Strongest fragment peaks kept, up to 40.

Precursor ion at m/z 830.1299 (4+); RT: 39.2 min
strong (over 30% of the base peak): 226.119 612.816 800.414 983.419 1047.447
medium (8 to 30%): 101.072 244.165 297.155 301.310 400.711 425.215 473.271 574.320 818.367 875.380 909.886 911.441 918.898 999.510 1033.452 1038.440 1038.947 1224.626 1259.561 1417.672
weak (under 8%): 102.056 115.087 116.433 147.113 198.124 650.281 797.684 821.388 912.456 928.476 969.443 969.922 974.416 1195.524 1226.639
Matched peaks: 101.07 -> immonium Q, 102.06 -> a1, 147.11 -> y1, 198.12 -> internal QP-CO, 226.12 -> internal QP, 297.16 -> internal PQA, 400.71 -> y7++, 425.22 -> internal QPQA, 473.27 -> y4, 574.32 -> y5, 612.82 -> y11++, 800.41 -> y7, 818.37 -> b14++, 875.38 -> b15++, 909.89 -> b16-H2O++, 911.44 -> y8-NH3, 918.90 -> b16++, 928.48 -> y8, 974.42 -> b17-H2O++, 983.42 -> b17++, 999.51 -> y9, 1038.44 -> b18-H2O++, 1038.95 -> b18-NH3++, 1047.45 -> b18++, 1195.52 -> b21++, 1224.63 -> y11, 1259.56 -> b22++
Putative peptide: ETPSRETVRSEMCENSEQPQAQPETPTQK
Confidence in the match: 0.90
Not ruled out: none
Modifications: none
Formula: C133H217N41O54S2
Monoisotopic mass: 3316.4936 Da
Share of listed intensity explained: 81%
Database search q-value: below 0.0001
From protein: Reticulon-3 (Rtn3, Q9ES97)
Taxon: Mus musculus
Neutral mass: 3316.490 Da
Residues whose order the peaks leave open: E1-E14, P19-Q20, P23-E24, P26-Q28

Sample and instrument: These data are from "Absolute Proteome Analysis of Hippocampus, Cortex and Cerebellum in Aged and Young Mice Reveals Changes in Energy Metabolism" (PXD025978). The sample was obtained from Mus musculus. Sample details: strain: C57BL/10J; extract: SDS lysate, MED FASP LysC and trypsin digest. Proteolysis was carried out with trypsin. Setup: Q Exactive HF, HCD.